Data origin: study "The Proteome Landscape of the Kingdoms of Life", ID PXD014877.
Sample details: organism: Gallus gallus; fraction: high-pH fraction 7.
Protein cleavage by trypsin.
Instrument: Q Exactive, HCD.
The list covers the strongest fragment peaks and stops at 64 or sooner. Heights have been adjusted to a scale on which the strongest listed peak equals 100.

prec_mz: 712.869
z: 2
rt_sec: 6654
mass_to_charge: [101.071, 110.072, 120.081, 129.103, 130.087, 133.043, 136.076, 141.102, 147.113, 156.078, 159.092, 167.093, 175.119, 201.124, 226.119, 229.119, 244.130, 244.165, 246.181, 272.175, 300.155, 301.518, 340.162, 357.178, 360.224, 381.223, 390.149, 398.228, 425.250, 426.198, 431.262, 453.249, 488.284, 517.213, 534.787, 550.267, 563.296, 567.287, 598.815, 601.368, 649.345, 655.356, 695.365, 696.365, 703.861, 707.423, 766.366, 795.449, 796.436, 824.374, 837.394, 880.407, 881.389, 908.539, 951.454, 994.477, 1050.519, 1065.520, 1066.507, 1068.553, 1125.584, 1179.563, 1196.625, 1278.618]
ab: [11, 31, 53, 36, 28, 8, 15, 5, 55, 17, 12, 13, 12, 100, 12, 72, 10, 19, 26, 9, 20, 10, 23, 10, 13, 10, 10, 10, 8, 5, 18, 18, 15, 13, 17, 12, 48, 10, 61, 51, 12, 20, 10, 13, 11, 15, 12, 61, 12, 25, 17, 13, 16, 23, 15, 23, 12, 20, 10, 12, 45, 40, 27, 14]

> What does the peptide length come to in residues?
Length: 13 residues.

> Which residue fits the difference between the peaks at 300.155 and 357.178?
The spacing comes out at 57.023. That corresponds to glycine (G), residue mass 57.021.

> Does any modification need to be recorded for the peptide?
Yes. Modification(s): carbamidomethylation on C5 and carbamidomethylation on H7.

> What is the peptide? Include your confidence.
DLAGC(cam)IH(cam)GLANVK
Match probability: 0.90
Lower-ranked matches: none

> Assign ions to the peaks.
110.072 imm(H), 129.103 y1-H2O, 130.087 y1-NH3, 133.043 imm(C(cam)), 147.113 y1, 201.124 a2, 229.119 b2, 246.181 y2, 300.155 b3, 357.178 b4, 360.224 y3, 398.228 y7²⁺, 431.262 y4, 517.213 b5, 534.787 y9²⁺, 563.296 y10²⁺, 598.815 y11²⁺, 601.368 y6, 655.356 y12²⁺, 703.861 prec-H2O²⁺, 795.449 y7, 824.374 b7, 881.389 b8, 908.539 y8, 994.477 b9, 1065.520 b10, 1125.584 y10, 1179.563 b11, 1196.625 y11, 1278.618 b12

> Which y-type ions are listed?
y1, y2, y3, y4, y6, y7, y8, y9, y10, y11 and y12.

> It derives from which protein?
Isocitrate dehydrogenase [NADP] (RCJMB04_7e11, Q5ZL82, Gallus gallus), residues 414 to 426; the same sequence is also encoded elsewhere (other genes: 1).